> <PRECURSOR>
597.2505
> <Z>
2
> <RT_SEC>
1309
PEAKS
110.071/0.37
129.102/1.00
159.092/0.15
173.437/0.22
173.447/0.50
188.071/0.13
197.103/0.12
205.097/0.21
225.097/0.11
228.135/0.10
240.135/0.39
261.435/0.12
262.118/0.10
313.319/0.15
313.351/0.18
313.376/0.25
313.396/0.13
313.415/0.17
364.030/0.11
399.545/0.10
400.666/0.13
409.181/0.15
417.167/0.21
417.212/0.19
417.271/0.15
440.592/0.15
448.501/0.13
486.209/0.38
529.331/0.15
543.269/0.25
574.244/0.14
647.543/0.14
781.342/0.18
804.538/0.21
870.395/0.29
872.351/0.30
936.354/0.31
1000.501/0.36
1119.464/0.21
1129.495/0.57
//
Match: KETDM(ox)SHSGW
Est. probability: 0.90
Close rivals: none
Mods: oxidation on M5
Chemical formula: C49H72N14O19S
Monoisotopic mass: 1192.4819 Da
Mass error: +3.8 ppm
Share of listed intensity explained: 26%
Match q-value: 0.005
Protein match: Homeodomain-interacting protein kinase 3 (HIPK3, Q9H422)
Species: Homo sapiens
Measured neutral mass: 1192.486 Da
Residues whose order the peaks leave open: K1-E2, T3-S6, H7-S8
Ion assignments: y(1) +W 205.097, y(2) +G 262.118, y(4) +HS 486.209, y(8) 936.354, y(8)-CH4SO 872.351, b(2)-H2O 240.135, b(7)-CH4SO 781.342, imm H 110.071, imm W 159.092

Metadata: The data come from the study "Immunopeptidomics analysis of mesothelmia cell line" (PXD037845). Material from Homo sapiens was analysed. Digestion protocol: none (no protease). These spectra were measured on Orbitrap Fusion.